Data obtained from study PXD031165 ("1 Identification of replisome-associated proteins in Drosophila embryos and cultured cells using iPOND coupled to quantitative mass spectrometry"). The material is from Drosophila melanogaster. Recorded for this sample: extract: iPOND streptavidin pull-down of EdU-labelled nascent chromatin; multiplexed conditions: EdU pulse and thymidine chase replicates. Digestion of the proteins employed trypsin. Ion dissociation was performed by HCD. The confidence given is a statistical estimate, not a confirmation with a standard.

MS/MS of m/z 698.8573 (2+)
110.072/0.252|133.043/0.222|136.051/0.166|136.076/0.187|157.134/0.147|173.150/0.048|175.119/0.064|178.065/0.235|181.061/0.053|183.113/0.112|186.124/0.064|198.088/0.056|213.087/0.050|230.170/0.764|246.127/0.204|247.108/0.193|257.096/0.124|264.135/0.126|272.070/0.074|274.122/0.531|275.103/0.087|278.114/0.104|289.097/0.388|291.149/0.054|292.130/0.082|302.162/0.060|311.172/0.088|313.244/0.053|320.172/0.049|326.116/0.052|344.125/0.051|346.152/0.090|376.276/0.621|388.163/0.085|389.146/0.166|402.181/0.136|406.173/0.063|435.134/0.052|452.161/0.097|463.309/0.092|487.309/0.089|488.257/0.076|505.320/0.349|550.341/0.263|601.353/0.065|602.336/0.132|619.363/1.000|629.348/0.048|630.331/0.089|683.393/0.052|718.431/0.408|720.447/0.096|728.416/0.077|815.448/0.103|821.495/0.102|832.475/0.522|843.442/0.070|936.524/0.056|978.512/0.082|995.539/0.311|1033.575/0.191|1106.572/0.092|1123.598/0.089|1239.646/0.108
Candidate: LC(cam)QYNVNEK(tmt) (0.99)
Chemical formula: C57[13C]4H98N15[15N]O19S
Explained intensity: 64%
Cleavages seen: 7 of 8
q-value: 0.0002
Protein: Glutathione S transferase T1 (GstT1, Q7K0B6)
Residues: 181-189
Neutral mass: 1395.700 Da
Residues the ladder does not order: L1-C2
Marked peaks: {"imm(C(cam))": 133.04, "imm(Y)": 136.08, "tag ion": 230.17, "a2": 246.13, "internal-QY-CO": 264.14, "b2": 274.12, "internal-YN": 278.11, "internal-C(cam)Q": 289.10, "internal-QY": 292.13, "y1": 376.28, "b3": 402.18, "internal-QYN": 406.17, "internal-C(cam)QY": 452.16, "y2-H2O": 487.31, "y2": 505.32, "y3-H2O": 601.35, "y3-NH3": 602.34, "y3": 619.36, "y4": 718.43, "y5-NH3": 815.45, "y5": 832.48, "y6-NH3": 978.51, "y6": 995.54, "y7-NH3": 1106.57, "y7": 1123.60}